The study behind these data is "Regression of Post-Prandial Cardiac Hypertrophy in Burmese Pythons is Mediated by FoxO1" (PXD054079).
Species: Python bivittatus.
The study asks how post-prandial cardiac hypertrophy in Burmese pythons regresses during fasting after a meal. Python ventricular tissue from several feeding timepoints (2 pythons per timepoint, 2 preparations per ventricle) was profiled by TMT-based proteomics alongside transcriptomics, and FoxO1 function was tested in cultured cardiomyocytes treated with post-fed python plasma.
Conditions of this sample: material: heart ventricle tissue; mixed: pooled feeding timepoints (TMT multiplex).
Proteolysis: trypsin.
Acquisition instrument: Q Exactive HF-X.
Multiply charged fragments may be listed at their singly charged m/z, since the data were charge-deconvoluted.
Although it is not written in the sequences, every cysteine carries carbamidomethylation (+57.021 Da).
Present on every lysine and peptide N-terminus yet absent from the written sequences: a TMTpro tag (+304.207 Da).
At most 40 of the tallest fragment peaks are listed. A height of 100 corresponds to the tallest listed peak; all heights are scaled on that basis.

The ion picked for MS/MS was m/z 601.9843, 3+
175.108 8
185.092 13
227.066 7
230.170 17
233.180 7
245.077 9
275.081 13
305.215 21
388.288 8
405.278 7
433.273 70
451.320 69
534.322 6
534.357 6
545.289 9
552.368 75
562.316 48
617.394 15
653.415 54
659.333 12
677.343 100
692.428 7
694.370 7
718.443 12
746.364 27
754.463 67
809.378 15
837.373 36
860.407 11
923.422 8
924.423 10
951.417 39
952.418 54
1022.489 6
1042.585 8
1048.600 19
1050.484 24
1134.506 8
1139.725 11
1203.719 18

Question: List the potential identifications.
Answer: QEDCNVTTTK
Probability: 0.99
Other contenders: none in contention

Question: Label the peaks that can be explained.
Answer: 451.320 = y1 | 552.368 = y2 | 653.415 = y3 | 754.463 = y4 | 433.273 = b1 | 562.316 = b2 | 677.343 = b3 | 837.373 = b4 | 951.417 = b5 | 1050.484 = b6 | 534.357 = y2-H2O | 545.289 = b2-NH3 | 659.333 = b3-H2O | 1134.506 = b7-NH3 | 405.278 = a1 | 534.322 = a2 | 809.378 = a4 | 923.422 = a5 | 1022.489 = a6 | 227.066 = internal ED-H2O | 245.077 = internal ED | 275.081 = internal CN | 305.215 = whole tag

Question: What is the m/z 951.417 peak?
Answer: m/z 951.417 is identified as b5, representing the first 5 residues (QEDCN), charge 1+.